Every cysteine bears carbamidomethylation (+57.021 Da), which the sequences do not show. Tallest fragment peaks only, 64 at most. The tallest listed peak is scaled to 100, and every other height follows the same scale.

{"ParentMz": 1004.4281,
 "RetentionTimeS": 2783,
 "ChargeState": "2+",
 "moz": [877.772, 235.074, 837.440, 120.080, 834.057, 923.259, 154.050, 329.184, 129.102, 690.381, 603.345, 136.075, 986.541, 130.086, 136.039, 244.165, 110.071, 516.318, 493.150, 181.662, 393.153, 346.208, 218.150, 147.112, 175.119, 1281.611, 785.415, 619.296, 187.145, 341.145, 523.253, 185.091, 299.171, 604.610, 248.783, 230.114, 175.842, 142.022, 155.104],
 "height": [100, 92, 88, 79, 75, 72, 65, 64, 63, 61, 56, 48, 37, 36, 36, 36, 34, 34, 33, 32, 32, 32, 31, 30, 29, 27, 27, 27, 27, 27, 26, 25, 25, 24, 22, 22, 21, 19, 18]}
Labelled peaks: 235.074 (b2), 837.440 (y8), 120.080 (immonium F), 329.184 (y3-NH3), 129.102 (y1-H2O), 690.381 (y7), 603.345 (y6), 130.086 (y1-NH3), 516.318 (y5), 346.208 (y3), 218.150 (y2), 147.112 (y1), 1281.611 (y12), 299.171 (internal GLQ)
Assignment: SM(ox)FDDDTDDIFSSGLQAK
How sure: firm
PTMs: oxidation on M2; Elemental formula: C84H126N20O35S; Calculated mass: 2006.8415 Da; Mass error: +0.1 ppm; Explained intensity: 44%; Cleavages seen: 9 of 17; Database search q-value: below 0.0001; Source protein: WASH complex subunit 2 (Washc2, Q6PGL7); Position in protein: 1282-1299; Precursor neutral mass: 2006.842 Da

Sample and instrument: In terms of species, the sample is from Mus musculus. Sample details: material: keratinocytes; genotype: Cre-inducible TurboID-MAP3K1 transgenic. Proteins were cut into peptides with trypsin. Instrument: Orbitrap Eclipse, HCD.